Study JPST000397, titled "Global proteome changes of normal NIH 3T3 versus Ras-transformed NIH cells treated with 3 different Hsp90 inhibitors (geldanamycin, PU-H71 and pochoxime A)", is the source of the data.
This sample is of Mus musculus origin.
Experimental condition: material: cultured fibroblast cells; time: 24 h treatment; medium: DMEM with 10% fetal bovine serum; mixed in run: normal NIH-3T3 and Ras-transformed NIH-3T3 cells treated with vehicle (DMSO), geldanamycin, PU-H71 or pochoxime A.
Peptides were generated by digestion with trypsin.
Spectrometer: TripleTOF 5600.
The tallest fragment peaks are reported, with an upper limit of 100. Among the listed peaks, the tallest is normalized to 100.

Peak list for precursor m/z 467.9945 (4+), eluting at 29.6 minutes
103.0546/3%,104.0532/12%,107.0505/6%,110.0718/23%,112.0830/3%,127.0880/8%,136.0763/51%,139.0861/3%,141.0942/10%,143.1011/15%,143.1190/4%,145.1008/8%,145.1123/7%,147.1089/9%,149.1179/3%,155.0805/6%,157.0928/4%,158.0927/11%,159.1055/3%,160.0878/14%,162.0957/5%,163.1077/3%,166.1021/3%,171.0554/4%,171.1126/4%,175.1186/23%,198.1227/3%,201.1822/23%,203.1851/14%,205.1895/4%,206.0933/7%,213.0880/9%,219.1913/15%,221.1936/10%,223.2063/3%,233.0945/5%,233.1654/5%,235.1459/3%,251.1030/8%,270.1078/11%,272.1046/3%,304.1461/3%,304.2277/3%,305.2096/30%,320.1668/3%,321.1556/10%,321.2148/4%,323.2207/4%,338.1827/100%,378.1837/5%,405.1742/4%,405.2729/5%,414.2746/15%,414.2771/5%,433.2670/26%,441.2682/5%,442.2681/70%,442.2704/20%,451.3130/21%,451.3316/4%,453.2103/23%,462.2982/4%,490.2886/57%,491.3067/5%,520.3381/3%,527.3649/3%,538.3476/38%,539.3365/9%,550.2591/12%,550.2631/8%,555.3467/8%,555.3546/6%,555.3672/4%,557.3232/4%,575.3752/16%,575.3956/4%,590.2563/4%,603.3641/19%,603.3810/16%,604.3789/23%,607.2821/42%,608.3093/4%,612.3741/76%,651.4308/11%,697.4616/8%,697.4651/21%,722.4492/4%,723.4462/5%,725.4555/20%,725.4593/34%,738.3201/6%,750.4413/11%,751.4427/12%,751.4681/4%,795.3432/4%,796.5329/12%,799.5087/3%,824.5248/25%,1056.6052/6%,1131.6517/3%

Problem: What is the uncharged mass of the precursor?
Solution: The expression (m/z − 1.00728) × 4 evaluates to 1867.949 Da.

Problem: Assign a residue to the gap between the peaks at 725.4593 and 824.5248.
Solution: Gap 99.0655: valine (V), residue mass 99.0684.

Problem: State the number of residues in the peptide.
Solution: Peptide length = 14 residues.

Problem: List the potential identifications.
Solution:
  [+304.2054]-HIGLVYSGMGPDYR | 99%

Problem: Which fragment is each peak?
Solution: 338.1827 is y2 | 612.3741 is b3 | 136.0763 is Imm-Y | 607.2821 is y5 | 725.4593 is b4 | 305.2096 is intact tag | 824.5248 is b5 | 110.0718 is Imm-H | 453.2103 is y3 | 175.1186 is y1 | 697.4651 is a4 | 442.2704 is b1 | 104.0532 is Imm-M | 796.5329 is a5 | 158.0927 is y1-NH3 | 270.1078 is int(GPD) | 321.1556 is y2-NH3 | 550.2631 is y4 | 1056.6052 is b7-H2O | 738.3201 is y6 | 555.3546 is b2 | 414.2771 is a1 | 590.2563 is y5-NH3 | 557.3232 is b8-H2O^2 | 795.3432 is y7 | 1131.6517 is b8 | 304.1461 is y5^2 | 527.3649 is a2

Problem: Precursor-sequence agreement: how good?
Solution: Error -3.7 ppm vs. calculated m/z 467.9962.

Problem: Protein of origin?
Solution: Proteasome subunit alpha type-2 (Psma2, P49722), residues 71 to 84.